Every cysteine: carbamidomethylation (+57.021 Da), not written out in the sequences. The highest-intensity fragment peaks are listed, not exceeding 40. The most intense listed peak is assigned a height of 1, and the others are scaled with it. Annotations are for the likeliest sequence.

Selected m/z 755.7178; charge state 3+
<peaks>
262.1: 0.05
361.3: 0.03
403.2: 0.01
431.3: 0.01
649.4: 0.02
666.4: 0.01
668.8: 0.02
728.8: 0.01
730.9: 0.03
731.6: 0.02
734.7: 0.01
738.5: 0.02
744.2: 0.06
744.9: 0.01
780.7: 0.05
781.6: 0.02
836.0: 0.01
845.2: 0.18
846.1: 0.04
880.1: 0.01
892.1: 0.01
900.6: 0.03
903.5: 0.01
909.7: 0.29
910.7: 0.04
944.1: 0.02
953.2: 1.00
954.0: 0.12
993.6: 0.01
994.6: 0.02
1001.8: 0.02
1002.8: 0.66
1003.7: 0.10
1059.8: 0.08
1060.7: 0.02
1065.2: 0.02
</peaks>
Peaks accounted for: 953.2 [y15++] | 1002.8 [y16++] | 909.7 [y14++] | 845.2 [y13++] | 1059.8 [y17++] | 262.1 [b2+] | 730.9 [y11++] | 900.6 [y14-H2O++] | 361.3 [b3+] | 668.8 [y16+++] | 944.1 [y15-H2O++]
Best match: FNVSEEVYEIFQNTMLK[Label:13C(6)15N(2)]R[Label:13C(6)15N(4)]
Probability: 0.99
Intensity explained: 77% | Cleavages seen: 6 of 17 | Protein match: Transketolase (tkt, P66962) | Protein positions: 285-302 | Neutral mass: 2264.132 Da

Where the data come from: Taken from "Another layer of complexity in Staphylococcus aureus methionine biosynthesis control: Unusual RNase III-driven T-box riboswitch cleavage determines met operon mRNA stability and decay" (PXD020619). Taxonomy: Staphylococcus aureus subsp. aureus str. Newman. Digestion protease: trypsin. Spectra were acquired by CID fragmentation. Fragment m/z values are accurate only to about 0.5.